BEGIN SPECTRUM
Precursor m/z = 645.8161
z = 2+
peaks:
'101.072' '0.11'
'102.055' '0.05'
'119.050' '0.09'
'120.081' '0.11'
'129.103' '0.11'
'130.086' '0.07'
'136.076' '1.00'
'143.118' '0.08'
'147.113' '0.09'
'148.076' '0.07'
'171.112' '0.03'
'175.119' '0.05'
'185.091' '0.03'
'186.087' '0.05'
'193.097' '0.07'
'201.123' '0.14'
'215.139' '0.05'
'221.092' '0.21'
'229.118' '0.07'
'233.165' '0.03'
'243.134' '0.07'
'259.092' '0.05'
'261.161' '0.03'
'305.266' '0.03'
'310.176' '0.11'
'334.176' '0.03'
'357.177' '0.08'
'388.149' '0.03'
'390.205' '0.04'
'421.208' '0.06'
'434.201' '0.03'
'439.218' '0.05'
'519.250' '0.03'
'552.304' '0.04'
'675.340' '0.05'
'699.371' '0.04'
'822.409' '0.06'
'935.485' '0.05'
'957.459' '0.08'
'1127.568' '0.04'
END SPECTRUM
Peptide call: YGLEEFLEYK (near certain, 99%)
PTMs: none | Chemical formula: C62H87N11O19 | Calculated mass: 1289.6180 Da | Mass error: -0.2 ppm | Bonds covered: 8 of 9 | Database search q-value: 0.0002 | Observed mass: 1289.618 Da | Order not fixed by the main ion series: none
Annotated peaks:
mz,ion
102.055,immonium E
120.081,immonium F
129.103,y1-H2O
130.086,y1-NH3
136.076,immonium Y
143.118,int(GL-CO)
147.113,y1
171.112,int(GL)
193.097,a2
215.139,int(LE-CO)
221.092,b2
233.165,int(FL-CO)
243.134,int(LE)
259.092,int(EE)
261.161,int(FL)
310.176,y2
334.176,b3
390.205,int(EFL)
421.208,y3-H2O
439.218,y3
552.304,y4
699.371,y5
957.459,y7
1127.568,y9

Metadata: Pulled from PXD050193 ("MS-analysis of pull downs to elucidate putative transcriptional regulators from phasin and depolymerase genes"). The material is from Cupriavidus necator H16. Experimental condition: strain: Re2058/pCB113 (derived from H16); material: promoter pull-down eluate from crude protein extract; medium: mineral salts medium with canola oil and urea; treatment: promoter DNA pull-down. The digest was prepared with trypsin. Instrument = Q Exactive HF. Note that fragments of known charge are reported as if singly charged.